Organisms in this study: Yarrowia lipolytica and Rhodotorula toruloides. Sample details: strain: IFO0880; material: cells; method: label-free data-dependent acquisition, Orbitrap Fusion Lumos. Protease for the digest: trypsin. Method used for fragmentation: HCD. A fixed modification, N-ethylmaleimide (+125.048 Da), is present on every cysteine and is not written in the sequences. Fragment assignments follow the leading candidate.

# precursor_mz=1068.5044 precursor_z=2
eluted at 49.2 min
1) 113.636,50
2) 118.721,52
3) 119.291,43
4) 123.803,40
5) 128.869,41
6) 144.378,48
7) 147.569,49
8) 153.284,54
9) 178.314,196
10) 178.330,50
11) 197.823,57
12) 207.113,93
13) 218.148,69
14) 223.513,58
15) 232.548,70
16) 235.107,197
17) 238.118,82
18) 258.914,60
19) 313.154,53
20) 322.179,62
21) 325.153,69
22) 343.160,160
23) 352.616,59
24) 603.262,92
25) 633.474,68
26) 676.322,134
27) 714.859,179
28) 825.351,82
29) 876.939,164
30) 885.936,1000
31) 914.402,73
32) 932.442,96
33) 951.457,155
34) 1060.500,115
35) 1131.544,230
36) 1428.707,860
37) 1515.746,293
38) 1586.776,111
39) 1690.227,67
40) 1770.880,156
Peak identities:
218.148 → y2 +AK
676.322 → y6
932.442 → y8 +QQ
1060.500 → y9 +Q
1131.544 → y10 +A
1428.707 → y13 +PSL
714.859 → y13^2+
1515.746 → y14 +S
1586.776 → y15 +A
1770.880 → y17 +PS
885.936 → y17^2+
951.457 → y18^2+ +M
235.107 → b2 +SF
876.939 → y17-18^2+
603.262 → b6-18
207.113 → a2
343.160 → internal-PSAS
Leading candidate: SFMPSASPSLAQQQSQQDAK (prob. 0.99)
Modifications: none
Calculated mass: 2134.9953 Da
Precursor mass error: -0.5 ppm
Matched intensity: 73%
Cleavages seen: 10 of 19
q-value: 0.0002
From protein: Peroxisomal targeting signal receptor (FGENESH: predicted gene_11.243, A0A0K3CRU3)
Position in protein: 202-221
Taxon: Rhodotorula toruloides
Order not fixed by the main ion series: S1-F2, P4-S5, P8-L10, S15-D18, A19-K20